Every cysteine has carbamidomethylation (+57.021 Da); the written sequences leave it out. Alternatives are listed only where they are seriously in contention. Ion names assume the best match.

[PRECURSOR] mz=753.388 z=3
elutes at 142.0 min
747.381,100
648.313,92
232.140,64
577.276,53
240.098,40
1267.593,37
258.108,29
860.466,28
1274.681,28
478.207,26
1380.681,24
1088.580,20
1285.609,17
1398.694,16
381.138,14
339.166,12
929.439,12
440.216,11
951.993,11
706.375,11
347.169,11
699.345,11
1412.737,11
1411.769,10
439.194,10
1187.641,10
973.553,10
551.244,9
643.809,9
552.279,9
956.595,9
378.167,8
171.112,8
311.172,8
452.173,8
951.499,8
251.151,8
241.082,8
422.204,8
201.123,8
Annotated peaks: y(2) +GR at 232.140 | y(3) +D at 347.169 | y(4) +M at 478.207 | y(5) +V at 577.276 | y(6) +A at 648.313 | y(7) +V at 747.381 | y(8) +I at 860.466 | y(9) +L at 973.553 | y(10) +D at 1088.580 | y(11) +V at 1187.641 | y(12) +S at 1274.681 | y(13)²⁺ +H at 706.375 | y(17)²⁺ at 951.499 | b(2) +EQ at 258.108 | b(11) at 1285.609 | b(12) +L at 1398.694 | b(2)-H2O at 240.098 | b(2)-NH3 at 241.082 | b(3)-H2O at 339.166 | b(4)-H2O at 440.216 | b(11)-H2O at 1267.593 | b(12)-H2O at 1380.681 | VA internal at 171.112 | VT internal at 201.123 | LH internal at 251.151 | TEF internal at 378.167 | HSVD internal at 439.194 | y(17)²⁺+i at 951.993
Peptide candidates:
1. EQVTEFLHSVDLIVAVMDGR	0.99
Intensity explained: 86%
Backbone bonds with an ion: 14 of 19
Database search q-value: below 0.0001
Protein match: GTPase Der (der, A0A1Z3N8K0)
Location: 81-100
Precursor neutral mass: 2257.142 Da
Order not shown by the fragments: E1-Q2, T4-L7, G19-R20

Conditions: Experimental condition: organism: Bdellovibrio bacteriovorus; material: cells; extract: whole cell extract; method: Q Exactive, HCD, 120 min gradient. Peptides were generated by digestion with trypsin. Fragmentation: HCD.